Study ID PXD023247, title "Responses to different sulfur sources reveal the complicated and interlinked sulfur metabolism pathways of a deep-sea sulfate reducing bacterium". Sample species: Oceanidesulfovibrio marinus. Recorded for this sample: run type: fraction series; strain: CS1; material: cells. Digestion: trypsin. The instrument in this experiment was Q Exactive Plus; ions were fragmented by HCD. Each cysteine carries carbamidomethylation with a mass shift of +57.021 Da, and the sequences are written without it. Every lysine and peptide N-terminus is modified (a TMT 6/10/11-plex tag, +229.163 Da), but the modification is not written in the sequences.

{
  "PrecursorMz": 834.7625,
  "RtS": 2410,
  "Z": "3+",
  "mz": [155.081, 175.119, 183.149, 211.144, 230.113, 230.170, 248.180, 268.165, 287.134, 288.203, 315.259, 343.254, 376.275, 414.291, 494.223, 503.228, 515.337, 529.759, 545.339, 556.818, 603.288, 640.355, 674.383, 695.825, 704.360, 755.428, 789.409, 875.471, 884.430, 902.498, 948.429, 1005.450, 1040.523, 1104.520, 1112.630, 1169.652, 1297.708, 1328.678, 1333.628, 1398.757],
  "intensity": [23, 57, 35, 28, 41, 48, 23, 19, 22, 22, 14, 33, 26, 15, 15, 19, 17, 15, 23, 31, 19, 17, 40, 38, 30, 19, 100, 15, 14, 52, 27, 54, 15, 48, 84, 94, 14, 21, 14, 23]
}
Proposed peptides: {"VGNGM(ox)EDGVTQGPLIDESAVIR": "very strong, 99%"}
PTMs: oxidation on M5
Cleavages seen: 13 of 21
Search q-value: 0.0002
Protein match: NAD-dependent succinate-semialdehyde dehydrogenase (E8L03_07105, A0ABX6NEH9)
Location: 318-339
Order not fixed by the main ion series: V1-M5, E6-D7, P13-L14, S18-V20
Marked peaks: 175.119 (y1), 288.203 (y2), 545.339 (y5), 674.383 (y6), 789.409 (y7), 902.498 (y8), 1112.630 (y10), 556.818 (y10++), 1169.652 (y11), 1297.708 (y12), 1398.757 (y13), 704.360 (b5), 948.429 (b7), 1005.450 (b8), 1104.520 (b9), 1333.628 (b11), 640.355 (y12-H2O++), 884.430 (b7-CH4SO), 1040.523 (b9-CH4SO), 155.081 (int(GP)), 183.149 (int(PL-CO)), 211.144 (int(PL)), 230.113 (int(TQ)), 268.165 (int(GPL)), 287.134 (int(TQG)), 230.170 (tag ion)